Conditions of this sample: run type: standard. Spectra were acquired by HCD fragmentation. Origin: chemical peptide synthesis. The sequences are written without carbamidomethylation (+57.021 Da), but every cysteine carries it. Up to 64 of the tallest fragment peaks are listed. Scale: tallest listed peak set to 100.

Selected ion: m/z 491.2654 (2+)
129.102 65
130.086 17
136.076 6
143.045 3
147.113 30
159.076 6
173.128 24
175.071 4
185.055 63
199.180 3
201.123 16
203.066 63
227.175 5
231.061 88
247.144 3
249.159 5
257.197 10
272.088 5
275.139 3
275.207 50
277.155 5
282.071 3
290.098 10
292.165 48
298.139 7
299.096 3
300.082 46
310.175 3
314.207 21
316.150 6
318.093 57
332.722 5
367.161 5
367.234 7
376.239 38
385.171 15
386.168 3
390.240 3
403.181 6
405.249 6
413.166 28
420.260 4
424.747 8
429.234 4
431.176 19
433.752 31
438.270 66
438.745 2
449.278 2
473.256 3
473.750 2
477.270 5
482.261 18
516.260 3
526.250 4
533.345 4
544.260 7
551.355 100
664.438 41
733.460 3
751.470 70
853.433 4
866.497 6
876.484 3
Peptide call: DDSLLYKK
Confidence: confident, 99%
PTMs: none | Theoretical neutral mass: 980.5179 Da | Error: -1.6 ppm | Share of listed intensity explained: 89% | Order taken from the database: none
Labelled peaks:
  147.113 y1
  275.207 y2
  438.270 y3
  551.355 y4
  664.438 y5
  332.722 y5^2+
  751.470 y6
  376.239 y6^2+
  866.497 y7
  433.752 y7^2+
  231.061 b2
  318.093 b3
  431.176 b4
  544.260 b5
  129.102 y1-H2O
  130.086 y1-NH3
  257.197 y2-H2O
  420.260 y3-H2O
  533.345 y4-H2O
  733.460 y6-H2O
  367.234 y6-H2O^2+
  424.747 y7-H2O^2+
  300.082 b3-H2O
  413.166 b4-H2O
  526.250 b5-H2O
  203.066 a2
  290.098 a3
  403.181 a4
  482.261 precursor-H2O^2+
  173.128 SL-CO internal
  199.180 LL-CO internal
  201.123 SL internal
  227.175 LL internal
  249.159 LY-CO internal
  277.155 LY internal
  292.165 YK internal
  298.139 DSL-H2O internal
  314.207 SLL internal
  316.150 DSL internal
  390.240 LLY internal
  405.249 LYK internal
  429.234 DSLL internal
  477.270 SLLY internal
  136.076 Imm-Y